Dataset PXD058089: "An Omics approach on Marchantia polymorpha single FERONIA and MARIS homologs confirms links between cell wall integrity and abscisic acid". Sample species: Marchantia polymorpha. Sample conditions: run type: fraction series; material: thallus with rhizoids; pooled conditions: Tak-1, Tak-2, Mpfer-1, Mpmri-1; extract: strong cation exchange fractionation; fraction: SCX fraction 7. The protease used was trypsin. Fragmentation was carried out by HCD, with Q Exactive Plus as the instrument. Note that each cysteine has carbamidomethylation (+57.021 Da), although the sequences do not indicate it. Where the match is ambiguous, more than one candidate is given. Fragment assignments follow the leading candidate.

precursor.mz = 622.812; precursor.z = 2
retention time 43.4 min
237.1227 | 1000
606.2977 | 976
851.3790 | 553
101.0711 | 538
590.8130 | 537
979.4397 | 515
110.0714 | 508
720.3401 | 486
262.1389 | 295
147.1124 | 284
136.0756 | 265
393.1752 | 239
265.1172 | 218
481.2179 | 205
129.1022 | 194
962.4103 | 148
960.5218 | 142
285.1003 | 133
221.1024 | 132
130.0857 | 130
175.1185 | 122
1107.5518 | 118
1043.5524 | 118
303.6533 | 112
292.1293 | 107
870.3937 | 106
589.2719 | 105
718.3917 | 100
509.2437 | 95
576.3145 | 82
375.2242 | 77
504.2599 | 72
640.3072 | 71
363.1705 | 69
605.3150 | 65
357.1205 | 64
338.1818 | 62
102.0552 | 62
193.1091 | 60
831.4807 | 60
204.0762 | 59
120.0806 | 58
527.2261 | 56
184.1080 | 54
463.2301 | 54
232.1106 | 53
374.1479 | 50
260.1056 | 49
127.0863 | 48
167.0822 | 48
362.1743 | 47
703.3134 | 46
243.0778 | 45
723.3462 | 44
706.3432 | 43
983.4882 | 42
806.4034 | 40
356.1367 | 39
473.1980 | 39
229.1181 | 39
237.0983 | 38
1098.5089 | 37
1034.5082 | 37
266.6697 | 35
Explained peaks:
* 590.8130 = p-CH4SO++
* 110.0714 = imm(H)
* 262.1389 = y2
* 147.1124 = y1
* 129.1022 = y1-H2O
* 960.5218 = y8
* 285.1003 = b2
* 221.1024 = b2-CH4SO
* 130.0857 = y1-NH3
* 1107.5518 = y9
* 1043.5524 = y9-CH4SO
* 870.3937 = b7
* 718.3917 = y6
* 576.3145 = b5-CH4SO
* 375.2242 = y3
* 504.2599 = y4
* 640.3072 = b5
* 605.3150 = y5
* 102.0552 = imm(E)
* 831.4807 = y7
* 527.2261 = b4
* 463.2301 = b4-CH4SO
* 362.1743 = b6-H2O++
* 723.3462 = b6-H2O
* 983.4882 = b8
* 806.4034 = b7-CH4SO
* 1098.5089 = b9
* 1034.5082 = b9-CH4SO
Peptide call: HM(ox)EIITEIDK
Confidence in the match: 99%
Mods: oxidation on M2; Monoisotopic mass: 1243.6118 Da; Intensity explained: 35%; Backbone bonds with an ion: 9 of 9; Source protein: Alpha-1,4 glucan phosphorylase (AXG93_1335s1250, A0A176W7D3); Position in protein: 409-418; Protein's organism: Marchantia polymorpha; Observed mass: 1243.609 Da
Further peaks fit a co-eluting peptide: TYQMNPGNYR (2+, m/z 622.28): y1 175.1185, b2 265.1172, y2 338.1818, b3 393.1752, y4 509.2437, y5 606.2977, y6 720.3401, y7 851.3790, y8 979.4397